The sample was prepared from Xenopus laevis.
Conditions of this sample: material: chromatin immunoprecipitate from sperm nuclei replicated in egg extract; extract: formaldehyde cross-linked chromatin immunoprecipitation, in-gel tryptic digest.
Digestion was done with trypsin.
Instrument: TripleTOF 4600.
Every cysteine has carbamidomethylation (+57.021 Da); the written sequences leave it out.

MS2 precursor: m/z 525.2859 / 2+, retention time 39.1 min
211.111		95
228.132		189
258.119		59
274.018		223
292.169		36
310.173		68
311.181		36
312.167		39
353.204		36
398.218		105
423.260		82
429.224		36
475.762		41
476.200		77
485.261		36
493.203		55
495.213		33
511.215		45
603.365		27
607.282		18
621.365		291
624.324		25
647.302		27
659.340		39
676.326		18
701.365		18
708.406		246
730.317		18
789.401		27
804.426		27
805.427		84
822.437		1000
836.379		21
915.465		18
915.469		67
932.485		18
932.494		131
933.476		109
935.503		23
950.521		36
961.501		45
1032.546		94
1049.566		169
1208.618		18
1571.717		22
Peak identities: 310.17 (y2 +YK), 423.26 (y3 +L), 621.37 (y5 +PT), 311.18 (y5++), 708.41 (y6 +S), 822.44 (y7 +N), 228.13 (b2 +VQ), 804.43 (y7-H2O), 932.49 (y8-H2O), 933.48 (y8-NH3), 211.11 (b2-NH3), 1049.57 (precursor)
Sequences that fit:
#1 VQNSPTLYK, probability 99%
PTMs: none
Formula: C47H76N12O15
Precursor error: +1.8 ppm
Backbone bonds with an ion: 5 of 8
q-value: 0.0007
Stretches of unproven order: V1-Q2, P5-T6, Y8-K9